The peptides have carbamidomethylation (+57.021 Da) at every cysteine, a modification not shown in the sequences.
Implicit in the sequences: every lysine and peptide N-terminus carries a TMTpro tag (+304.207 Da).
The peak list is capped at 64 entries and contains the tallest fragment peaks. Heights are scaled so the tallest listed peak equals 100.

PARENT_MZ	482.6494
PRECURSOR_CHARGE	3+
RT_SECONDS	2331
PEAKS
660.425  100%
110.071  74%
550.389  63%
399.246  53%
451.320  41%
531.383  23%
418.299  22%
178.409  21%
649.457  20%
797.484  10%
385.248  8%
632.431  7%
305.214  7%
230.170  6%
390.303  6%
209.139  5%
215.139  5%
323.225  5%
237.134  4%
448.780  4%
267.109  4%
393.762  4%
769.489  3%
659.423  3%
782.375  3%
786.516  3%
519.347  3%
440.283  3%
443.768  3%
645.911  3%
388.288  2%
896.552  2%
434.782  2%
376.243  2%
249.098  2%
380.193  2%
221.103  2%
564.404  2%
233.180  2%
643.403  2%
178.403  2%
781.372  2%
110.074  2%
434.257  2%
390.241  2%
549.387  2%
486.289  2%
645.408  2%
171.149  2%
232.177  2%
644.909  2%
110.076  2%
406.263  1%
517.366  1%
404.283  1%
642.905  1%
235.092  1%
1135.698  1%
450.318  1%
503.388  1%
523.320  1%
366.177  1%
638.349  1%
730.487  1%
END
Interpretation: LLEHVVK
Confidence: 75%
Alternative assignments: another sequence or form - 25%
Explained peaks:
m/z 451.320: y1
m/z 550.389: y2
m/z 649.457: y3
m/z 786.516: y4
m/z 393.762: y4++
m/z 418.299: b1
m/z 531.383: b2
m/z 660.425: b3
m/z 797.484: b4
m/z 399.246: b4++
m/z 896.552: b5
m/z 448.780: b5++
m/z 769.489: y4-NH3
m/z 385.248: y4-NH3++
m/z 390.241: b4-H2O++
m/z 390.303: a1
m/z 503.388: a2
m/z 632.431: a3
m/z 209.139: internal HV-CO
m/z 237.134: internal HV
m/z 249.098: internal EH-H2O
m/z 267.109: internal EH
m/z 366.177: internal EHV
m/z 380.193: internal LEH
m/z 110.071: imm(H)
m/z 305.214: whole tag

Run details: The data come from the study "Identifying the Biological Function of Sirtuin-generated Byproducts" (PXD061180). The analysed material came from Homo sapiens. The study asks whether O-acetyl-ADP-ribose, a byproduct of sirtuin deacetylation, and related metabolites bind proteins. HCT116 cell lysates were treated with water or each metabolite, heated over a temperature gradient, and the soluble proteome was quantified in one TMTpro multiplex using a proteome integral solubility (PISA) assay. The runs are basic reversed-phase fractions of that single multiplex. Recorded for this sample: strain: HCT116; material: cell lysate; extract: soluble fraction after 48-58 °C heat gradient; multiplexed treatments: water control, O-acetyl-ADP-ribose, ADP-ribose, nicotinamide, NAD, AMP (1 mM each). Proteins were proteolysed with trypsin. Instrument = Orbitrap Fusion Lumos; fragmentation = HCD.